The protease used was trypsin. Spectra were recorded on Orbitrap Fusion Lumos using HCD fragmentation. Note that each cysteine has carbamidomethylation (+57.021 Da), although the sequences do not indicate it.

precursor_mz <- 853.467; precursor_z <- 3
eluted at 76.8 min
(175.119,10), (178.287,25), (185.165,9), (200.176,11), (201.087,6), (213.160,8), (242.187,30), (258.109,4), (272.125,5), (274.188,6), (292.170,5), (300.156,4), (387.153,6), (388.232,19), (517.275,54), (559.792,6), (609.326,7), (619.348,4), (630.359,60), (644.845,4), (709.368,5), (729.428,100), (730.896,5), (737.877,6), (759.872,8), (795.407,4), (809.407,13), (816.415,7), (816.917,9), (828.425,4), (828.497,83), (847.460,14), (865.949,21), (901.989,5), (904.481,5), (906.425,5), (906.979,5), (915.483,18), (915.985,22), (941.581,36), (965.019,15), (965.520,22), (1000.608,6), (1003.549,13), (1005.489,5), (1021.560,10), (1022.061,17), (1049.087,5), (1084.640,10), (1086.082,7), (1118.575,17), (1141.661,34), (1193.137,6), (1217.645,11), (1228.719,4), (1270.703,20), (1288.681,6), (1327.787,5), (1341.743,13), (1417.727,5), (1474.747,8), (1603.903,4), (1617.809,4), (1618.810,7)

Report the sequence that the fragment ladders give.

The neutral mass of the precursor (m/z 853.467, 3+) is 2557.379 Da.

The y ions, taken from the C-terminus, build up from water plus a proton (19.018):
y1 175.119: +156.101 = R
y2 274.188: +99.069 = V
y3 388.232: +114.044 = N
y4 517.275: +129.043 = E
y5 630.359: +113.084 = L/I
y6 729.428: +99.069 = V
y7 828.497: +99.069 = V
y8 941.581: +113.084 = L/I
y9 1084.640: +143.059 = E(+14.02)
y10 1141.661: +57.021 = G
y11 1270.703: +129.042 = E
y12 1341.743: +71.040 = A
Final y -> MH+: 1216.64 = a gap (residues unknown)

Stepping through the b ions from the N-terminus, beginning from a proton (1.007):
b2 213.160: +212.153 = a gap (could be L/I + V, in either order)
b? 619.348: +406.188 = a gap (residues unknown)
b? 847.460: +228.112 = a gap (could be D + L/I, or E + V, or M + P, in either order)
b? 904.481: +57.021 = G
b? 1003.549: +99.068 = V
b? 1118.575: +115.026 = D
b? 1217.645: +99.070 = V
b? 1288.681: +71.036 = A
b? 1417.727: +129.046 = E
b? 1474.747: +57.020 = G
b? 1617.809: +143.062 = E(+14.02)

So far the sequence reads [212.153][406.188][228.112]GVDVAEGE[Methyl]LVVLENVR, with masses in place of the unread parts. Each L may be isoleucine.

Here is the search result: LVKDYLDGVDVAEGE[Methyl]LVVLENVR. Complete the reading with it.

- LV: calculated 212.152, observed 212.153
- KDY: calculated 406.185, observed 406.188
- LD: calculated 228.111, observed 228.112
Total: 2557.364 Da calculated, 2557.379 Da from the precursor.

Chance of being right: 0.90
Fragment matches: 175.119 is y1, 274.188 is y2, 388.232 is y3, 517.275 is y4, 630.359 is y5, 729.428 is y6, 828.497 is y7, 941.581 is y8, 1084.640 is y9, 1141.661 is y10, 1270.703 is y11, 1341.743 is y12, 213.160 is b2, 619.348 is b5, 847.460 is b7, 904.481 is b8, 1003.549 is b9, 1118.575 is b10, 559.792 is b10²⁺, 1217.645 is b11, 609.326 is b11²⁺, 1288.681 is b12, 644.845 is b12²⁺, 1417.727 is b13, 709.368 is b13²⁺, 1474.747 is b14, 737.877 is b14²⁺, 1617.809 is b15, 809.407 is b15²⁺, 865.949 is b16²⁺, 915.483 is b17²⁺, 965.019 is b18²⁺, 1021.560 is b19²⁺, 1086.082 is b20²⁺, 906.979 is b17-NH3²⁺, 185.165 is a2, 201.087 is int(AE), 258.109 is int(AEG), 272.125 is int(DGV), 300.156 is int(VAE), 387.153 is int(DGVD), 915.985 is b17²⁺+i, 965.520 is b18²⁺+i, 1022.061 is b19²⁺+i, 1618.810 is b15+i